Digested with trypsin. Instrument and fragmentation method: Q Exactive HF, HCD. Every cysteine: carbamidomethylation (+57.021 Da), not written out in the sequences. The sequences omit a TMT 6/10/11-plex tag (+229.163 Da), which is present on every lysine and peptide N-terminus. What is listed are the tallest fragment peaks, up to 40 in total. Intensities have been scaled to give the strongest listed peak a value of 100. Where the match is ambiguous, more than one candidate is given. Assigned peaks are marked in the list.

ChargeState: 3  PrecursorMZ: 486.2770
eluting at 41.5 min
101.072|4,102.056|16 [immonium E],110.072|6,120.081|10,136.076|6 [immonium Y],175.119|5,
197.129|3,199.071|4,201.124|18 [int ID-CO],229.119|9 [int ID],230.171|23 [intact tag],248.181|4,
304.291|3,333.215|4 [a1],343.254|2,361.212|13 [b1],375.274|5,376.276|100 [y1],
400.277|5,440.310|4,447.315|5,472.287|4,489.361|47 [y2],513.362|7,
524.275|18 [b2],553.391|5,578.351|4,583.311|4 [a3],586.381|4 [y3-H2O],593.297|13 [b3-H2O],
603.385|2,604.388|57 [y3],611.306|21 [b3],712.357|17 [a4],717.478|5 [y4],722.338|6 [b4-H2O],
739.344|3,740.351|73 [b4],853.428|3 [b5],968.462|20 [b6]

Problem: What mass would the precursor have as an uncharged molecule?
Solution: Computed: 1455.809 Da. Method: (m/z − 1.00728) × 3.

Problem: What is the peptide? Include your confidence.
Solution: MYSEIDIK (99%)